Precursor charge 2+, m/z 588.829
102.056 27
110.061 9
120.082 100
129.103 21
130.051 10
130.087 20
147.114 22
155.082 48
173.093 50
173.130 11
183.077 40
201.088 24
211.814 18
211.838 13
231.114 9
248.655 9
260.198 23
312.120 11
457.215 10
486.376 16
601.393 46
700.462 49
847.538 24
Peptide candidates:
#1 EAEFVDLLIK - 99%
Mods: none; Molecular formula: C55H89N11O17; Monoisotopic mass: 1175.6438 Da; Share of listed intensity explained: 75%; Backbone bonds with an ion: 6 of 9; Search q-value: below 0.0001; Protein match: Ribose import ATP-binding protein RbsA (rbsA, P36947); Location: 369-378; Order not shown by the fragments: E1-A2, D6-L8
Explained peaks:
120.08 immonium F
173.09 a2
700.46 y6
601.39 y5
183.08 b2-H2O
102.06 a1
847.54 y7
201.09 b2
260.20 y2
147.11 y1
129.10 y1-H2O
130.09 y1-NH3
312.12 b3-H2O

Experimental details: Sample organism: Bacillus subtilis subsp. subtilis str. 168. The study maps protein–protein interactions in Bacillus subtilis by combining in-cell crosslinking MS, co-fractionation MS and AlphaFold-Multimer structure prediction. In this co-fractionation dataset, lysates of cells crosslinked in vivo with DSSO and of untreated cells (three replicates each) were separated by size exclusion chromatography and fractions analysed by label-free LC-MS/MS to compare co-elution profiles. Sample details: strain: 168. Proteolysis: trypsin. Tandem mass spectra were obtained on Q Exactive.